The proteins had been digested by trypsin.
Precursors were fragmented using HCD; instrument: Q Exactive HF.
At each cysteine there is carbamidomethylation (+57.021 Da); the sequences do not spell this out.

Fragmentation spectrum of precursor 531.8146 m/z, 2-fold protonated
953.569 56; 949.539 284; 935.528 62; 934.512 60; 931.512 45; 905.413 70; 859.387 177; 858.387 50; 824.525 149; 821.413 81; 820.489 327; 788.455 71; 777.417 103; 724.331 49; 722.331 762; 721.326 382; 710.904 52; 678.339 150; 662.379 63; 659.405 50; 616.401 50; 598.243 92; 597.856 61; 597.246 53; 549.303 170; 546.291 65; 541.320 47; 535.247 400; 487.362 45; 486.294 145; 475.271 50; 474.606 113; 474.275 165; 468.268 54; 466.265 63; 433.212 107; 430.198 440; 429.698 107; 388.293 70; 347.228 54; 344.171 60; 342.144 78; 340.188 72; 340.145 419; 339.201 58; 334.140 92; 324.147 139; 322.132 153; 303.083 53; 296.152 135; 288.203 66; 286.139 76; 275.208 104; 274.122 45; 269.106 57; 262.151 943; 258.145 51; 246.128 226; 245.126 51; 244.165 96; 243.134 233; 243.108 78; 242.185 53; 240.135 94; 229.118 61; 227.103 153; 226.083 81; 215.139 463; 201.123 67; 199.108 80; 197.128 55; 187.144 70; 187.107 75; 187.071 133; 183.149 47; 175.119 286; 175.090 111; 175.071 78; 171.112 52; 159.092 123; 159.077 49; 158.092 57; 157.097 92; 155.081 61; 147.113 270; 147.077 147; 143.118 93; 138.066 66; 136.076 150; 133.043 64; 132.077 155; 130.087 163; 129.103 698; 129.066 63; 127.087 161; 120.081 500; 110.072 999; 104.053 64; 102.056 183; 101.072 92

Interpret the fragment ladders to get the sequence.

A neutral mass of 1061.615 Da follows from the precursor at m/z 531.8146 with charge 2+.

Start at 19.018 (water plus a proton) and follow the y series from the C-terminus:
y1 147.113: +128.095 = K
y2 275.208: +128.095 = K
y3 388.293: +113.085 = L/I
y4 487.362: +99.069 = V
y5 616.401: +129.039 = E
y7 820.489: +204.088 = a gap consistent with F + G
y8 949.539: +129.050 = E
From the last y ion to the intact peptide (MH+): 113.08 = L/I

That gives LE(204.088 Da)EVLKK; these steps do not settle the rest. L is written for L/I.

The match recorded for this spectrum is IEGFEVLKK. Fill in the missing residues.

GF weighs 204.090, for the gap of 204.088.
The peptide's calculated mass is 1061.612 Da.

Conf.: 99%
Peak identities: 147.113 (y1 +K), 275.208 (y2 +K), 388.293 (y3 +L), 487.362 (y4 +V), 616.401 (y5 +E), 820.489 (y7 +GF), 949.539 (y8 +E), 475.271 (y8(2+)), 243.134 (b2 +IE), 129.103 (y1-18), 130.087 (y1-17), 931.512 (y8-18), 466.265 (y8-18(2+)), 215.139 (a2), 102.056 (imm(E)), 120.081 (imm(F))